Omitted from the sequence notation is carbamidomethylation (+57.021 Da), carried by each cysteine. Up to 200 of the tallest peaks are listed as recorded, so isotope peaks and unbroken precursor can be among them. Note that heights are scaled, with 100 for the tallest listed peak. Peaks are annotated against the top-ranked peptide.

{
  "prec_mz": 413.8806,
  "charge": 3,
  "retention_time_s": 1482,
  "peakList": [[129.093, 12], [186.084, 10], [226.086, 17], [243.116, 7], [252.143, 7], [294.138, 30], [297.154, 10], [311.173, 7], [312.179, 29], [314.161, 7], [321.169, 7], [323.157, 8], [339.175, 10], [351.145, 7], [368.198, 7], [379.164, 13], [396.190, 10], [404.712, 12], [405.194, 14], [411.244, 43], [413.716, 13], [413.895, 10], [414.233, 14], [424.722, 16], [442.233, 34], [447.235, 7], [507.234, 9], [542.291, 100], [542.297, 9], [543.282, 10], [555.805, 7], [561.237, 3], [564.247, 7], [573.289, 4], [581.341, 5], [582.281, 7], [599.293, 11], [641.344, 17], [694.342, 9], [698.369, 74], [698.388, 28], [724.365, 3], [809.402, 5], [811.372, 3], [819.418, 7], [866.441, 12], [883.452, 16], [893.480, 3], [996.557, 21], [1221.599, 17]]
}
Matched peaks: 312.18 -> y(2)+ +HR, 411.24 -> y(3)+ +V, 542.29 -> y(4)+ +M, 641.34 -> y(5)+ +V, 698.37 -> y(6)+ +G, 883.45 -> y(8)+ +GQ, 442.23 -> y(8)++, 996.56 -> y(9)+ +L, 555.81 -> y(10)++ +N, 809.40 -> y(7)-NH3+, 866.44 -> y(8)-NH3+, 226.09 -> b(2)-H2O+, 396.19 -> b(4)-H2O+, 811.37 -> b(8)-H2O+
Putative IDs:
- ENLGQGVMVHR (0.99)
Modifications: none
Chemical formula: C51H86N18O16S
Theoretical neutral mass: 1238.6190 Da
Precursor mass error: +0.8 ppm
Cleavages seen: 8 of 10
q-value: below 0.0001
Order taken from the database: G4-Q5, H10-R11

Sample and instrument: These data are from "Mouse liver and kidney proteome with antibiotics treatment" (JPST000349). Sample source (organism): Mus musculus. The sample was digested using trypsin. MS used: TripleTOF 5600.